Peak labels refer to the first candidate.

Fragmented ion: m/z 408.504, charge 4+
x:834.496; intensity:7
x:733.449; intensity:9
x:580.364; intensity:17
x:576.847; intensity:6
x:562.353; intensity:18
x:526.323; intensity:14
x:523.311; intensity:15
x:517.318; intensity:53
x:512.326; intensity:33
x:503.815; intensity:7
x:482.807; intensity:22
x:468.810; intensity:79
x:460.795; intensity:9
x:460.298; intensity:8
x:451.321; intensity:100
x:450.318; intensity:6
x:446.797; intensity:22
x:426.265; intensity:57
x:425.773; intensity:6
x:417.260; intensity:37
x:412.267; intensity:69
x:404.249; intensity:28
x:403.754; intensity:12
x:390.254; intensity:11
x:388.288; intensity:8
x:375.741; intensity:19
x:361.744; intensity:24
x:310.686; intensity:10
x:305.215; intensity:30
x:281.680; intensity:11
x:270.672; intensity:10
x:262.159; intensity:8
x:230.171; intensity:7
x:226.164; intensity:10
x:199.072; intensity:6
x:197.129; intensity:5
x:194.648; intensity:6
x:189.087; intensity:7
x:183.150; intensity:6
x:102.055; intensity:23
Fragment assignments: 451.32 = y_1 +K(tmtpro), 226.16 = y_1²⁺, 580.36 = y_2 +E, 270.67 = b_4²⁺, 375.74 = b_6²⁺ +PL, 426.27 = b_7²⁺ +T, 482.81 = b_8²⁺ +L, 526.32 = b_9²⁺ +S, 562.35 = y_2-H2O, 281.68 = y_2-H2O²⁺, 523.31 = b_4-NH3, 262.16 = b_4-NH3²⁺, 310.69 = b_5-NH3²⁺, 733.45 = b_6-NH3, 834.50 = b_7-NH3, 417.26 = b_7-H2O²⁺, 517.32 = b_9-H2O²⁺, 404.25 = precursor-NH3⁴⁺, 102.06 = Imm-E, 305.22 = whole tag
Proposed peptide: RLNRPLTLSEK(tmtpro)
Estimated probability: 99%
Modified residues: a TMTpro tag on K11
Molecular formula: C65[13C]7H128N20[15N]2O20
Share of listed intensity explained: 60%
Bonds covered: 6 of 10
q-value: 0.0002
Order not fixed by the main ion series: R1-R4, P5-L6

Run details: Sampled organism(s): Mus musculus. Recorded for this sample: material: heart. Digest: trypsin. MS instrument: Orbitrap Fusion Lumos | fragmentation: HCD.